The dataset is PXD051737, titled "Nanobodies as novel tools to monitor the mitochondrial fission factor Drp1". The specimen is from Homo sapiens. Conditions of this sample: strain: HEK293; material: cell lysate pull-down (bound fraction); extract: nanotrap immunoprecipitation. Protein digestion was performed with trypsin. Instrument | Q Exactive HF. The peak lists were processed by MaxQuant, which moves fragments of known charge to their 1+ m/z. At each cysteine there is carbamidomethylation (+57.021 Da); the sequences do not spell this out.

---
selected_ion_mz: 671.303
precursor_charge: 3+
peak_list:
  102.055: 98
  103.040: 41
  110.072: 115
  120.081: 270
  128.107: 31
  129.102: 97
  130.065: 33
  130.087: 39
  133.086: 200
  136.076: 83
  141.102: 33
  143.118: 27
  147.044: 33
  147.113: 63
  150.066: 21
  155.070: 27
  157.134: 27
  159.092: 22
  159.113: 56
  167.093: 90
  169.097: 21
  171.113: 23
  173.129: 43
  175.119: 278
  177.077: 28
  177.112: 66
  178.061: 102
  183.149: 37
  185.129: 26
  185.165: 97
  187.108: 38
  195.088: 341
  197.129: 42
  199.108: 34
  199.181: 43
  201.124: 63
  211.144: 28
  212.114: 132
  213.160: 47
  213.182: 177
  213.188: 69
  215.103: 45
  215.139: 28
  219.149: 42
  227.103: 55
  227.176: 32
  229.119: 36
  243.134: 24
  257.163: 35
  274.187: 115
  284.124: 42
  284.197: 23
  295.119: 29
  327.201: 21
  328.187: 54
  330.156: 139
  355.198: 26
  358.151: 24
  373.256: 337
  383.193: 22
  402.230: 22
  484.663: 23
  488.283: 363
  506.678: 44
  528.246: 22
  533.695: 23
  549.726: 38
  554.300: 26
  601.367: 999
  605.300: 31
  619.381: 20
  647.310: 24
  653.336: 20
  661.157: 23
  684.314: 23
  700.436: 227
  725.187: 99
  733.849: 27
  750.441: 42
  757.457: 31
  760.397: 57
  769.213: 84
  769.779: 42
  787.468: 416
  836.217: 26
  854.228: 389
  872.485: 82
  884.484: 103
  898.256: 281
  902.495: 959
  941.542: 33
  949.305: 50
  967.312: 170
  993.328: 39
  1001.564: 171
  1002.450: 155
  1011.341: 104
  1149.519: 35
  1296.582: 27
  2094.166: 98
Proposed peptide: GHYTEGAELVDSVLDVVR + an iron(III) ion in place of three protons (+52.911 Da) (site open)
How sure: strong
Peak annotations: immonium E = 102.055, immonium H = 110.072, immonium Y = 136.076, SV-28 internal = 159.113, a2 = 167.093, SV-18 internal = 169.097, y1 = 175.119, b2-18 = 177.077, LV-28 internal = 185.165, SV internal = 187.108, b2 = 195.088, LD-28 internal = 201.124, LV internal = 213.160, VD internal = 215.103, LD internal = 229.119, y2-17 = 257.163, y2 = 274.187, LVD internal = 328.187, a3 = 330.156, b3 = 358.151, y3 = 373.256, y4 = 488.283, y5 = 601.367, y6 = 700.436, y7 = 787.468, y8-18 = 884.484, b8 = 898.256, y8 = 902.495, b9-18 = 993.328, y9 = 1001.564, b9 = 1011.341